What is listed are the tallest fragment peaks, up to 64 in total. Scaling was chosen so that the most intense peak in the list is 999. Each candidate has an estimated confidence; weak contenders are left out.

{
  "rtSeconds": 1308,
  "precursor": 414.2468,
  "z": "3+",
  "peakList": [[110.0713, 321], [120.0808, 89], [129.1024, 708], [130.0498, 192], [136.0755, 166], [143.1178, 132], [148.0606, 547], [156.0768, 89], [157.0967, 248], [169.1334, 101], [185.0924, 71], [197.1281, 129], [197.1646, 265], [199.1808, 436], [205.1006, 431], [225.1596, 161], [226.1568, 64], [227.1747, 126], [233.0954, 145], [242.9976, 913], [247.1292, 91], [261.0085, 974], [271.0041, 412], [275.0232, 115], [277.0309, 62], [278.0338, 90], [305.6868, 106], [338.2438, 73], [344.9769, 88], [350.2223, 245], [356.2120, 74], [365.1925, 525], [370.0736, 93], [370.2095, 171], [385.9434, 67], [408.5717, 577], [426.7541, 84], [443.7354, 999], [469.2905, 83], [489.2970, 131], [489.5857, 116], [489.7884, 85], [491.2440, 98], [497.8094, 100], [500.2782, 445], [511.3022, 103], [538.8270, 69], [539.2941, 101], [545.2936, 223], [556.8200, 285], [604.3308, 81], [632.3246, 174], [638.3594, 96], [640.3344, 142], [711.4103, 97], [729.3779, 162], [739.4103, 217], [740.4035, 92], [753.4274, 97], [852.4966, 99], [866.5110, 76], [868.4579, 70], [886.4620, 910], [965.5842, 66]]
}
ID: KLLPERKEVE
Probability: 0.99
Calculated monoisotopic mass: 1239.7187 Da | Mass error: -0.1 ppm | Share of listed intensity explained: 35% | Cleavages seen: 5 of 9 | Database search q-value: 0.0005 | Source protein: DnaJ homolog subfamily A member 1 (DNAJA1, P31689) | Protein's organism: Homo sapiens
Peak annotations: 443.7354 = y7^2, 886.4620 = y7, 408.5717 = precursor-NH3^3, 148.0606 = y1, 500.2782 = y8^2, 556.8200 = y9^2, 739.4103 = internal PERKEV, 130.0498 = y1-H2O, 225.1596 = b2-NH3, 489.2970 = b8-NH3^2, 511.3022 = internal PERK, 169.1334 = b3-H2O^2, 497.8094 = b8^2, 247.1292 = y2, 338.2438 = b3-NH3, 868.4579 = y7-H2O, 538.8270 = b9-NH3^2

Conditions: The study's record names Escherichia coli and Homo sapiens. Recorded for this sample: strain: A549; material: cells. The spectra come from peptides that were not subjected to protease digestion. Instrument and fragmentation method: Orbitrap Exploris 480, HCD.